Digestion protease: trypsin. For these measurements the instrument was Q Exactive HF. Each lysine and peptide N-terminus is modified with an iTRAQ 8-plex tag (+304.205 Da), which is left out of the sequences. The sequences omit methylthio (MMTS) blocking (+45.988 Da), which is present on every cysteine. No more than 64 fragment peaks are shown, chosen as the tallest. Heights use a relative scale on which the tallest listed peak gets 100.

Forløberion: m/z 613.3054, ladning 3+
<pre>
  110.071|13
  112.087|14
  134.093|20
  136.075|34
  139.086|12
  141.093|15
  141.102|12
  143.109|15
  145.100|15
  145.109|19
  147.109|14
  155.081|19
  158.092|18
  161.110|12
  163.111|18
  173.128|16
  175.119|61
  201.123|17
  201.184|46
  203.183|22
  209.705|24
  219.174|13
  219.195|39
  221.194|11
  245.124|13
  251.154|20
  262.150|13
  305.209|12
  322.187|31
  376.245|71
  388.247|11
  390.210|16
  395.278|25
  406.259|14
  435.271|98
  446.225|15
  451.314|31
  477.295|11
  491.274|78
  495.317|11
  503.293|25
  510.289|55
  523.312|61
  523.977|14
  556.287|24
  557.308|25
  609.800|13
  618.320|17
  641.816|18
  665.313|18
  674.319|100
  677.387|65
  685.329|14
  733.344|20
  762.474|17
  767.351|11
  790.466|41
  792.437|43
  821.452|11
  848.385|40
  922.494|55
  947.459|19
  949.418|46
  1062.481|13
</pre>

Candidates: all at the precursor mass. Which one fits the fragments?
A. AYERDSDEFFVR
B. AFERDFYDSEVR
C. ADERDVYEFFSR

C, peptide ADERDVYEFFSR. Matching the b and y ions to the spectrum gives 2 for A, 3 for B and 13 for C.

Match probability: 0.99
Explained peaks: y1 (175.119); y2 (262.150); y4 (556.287); y5 (685.329); y6 (848.385); y7 (947.459); y8 (1062.481); y9^2+ (609.800); y10^2+ (674.319); b1 (376.245); b2 (491.274); b5^2+ (446.225); b8^2+ (641.816); y1-17 (158.092); y2-17 (245.124); y10-18^2+ (665.313); immonium R-17 (112.087); immonium Y (136.075); tag ion (305.209)